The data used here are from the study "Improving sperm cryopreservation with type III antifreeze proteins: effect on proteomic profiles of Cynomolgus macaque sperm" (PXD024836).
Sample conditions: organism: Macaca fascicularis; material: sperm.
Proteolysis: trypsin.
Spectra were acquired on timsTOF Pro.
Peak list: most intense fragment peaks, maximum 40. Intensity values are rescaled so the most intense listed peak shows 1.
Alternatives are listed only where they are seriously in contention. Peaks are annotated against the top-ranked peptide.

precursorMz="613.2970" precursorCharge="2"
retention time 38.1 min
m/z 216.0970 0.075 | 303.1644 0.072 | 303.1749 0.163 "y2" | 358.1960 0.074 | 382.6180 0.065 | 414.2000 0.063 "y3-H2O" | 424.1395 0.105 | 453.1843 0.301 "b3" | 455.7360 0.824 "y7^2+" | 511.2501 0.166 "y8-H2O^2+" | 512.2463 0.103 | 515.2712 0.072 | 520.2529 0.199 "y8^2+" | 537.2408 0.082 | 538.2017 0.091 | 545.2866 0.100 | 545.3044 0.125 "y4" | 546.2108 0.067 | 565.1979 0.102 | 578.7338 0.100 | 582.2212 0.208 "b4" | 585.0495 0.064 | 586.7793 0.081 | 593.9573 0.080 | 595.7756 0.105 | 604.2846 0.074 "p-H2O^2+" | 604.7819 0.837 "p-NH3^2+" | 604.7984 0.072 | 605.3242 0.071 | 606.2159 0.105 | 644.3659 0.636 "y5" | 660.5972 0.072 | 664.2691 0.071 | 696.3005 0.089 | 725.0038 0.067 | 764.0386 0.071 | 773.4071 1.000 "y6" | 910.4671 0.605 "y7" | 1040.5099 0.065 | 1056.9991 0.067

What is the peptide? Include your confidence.
WEHEVLEQR
Confidence: 99%

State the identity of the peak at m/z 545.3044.
The peak at m/z 545.3044 is y4: the last 4 residues (LEQR), charge 1+.

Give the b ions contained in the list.
b3 and b4.

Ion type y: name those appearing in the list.
y2, y4, y5, y6, y7 and y8.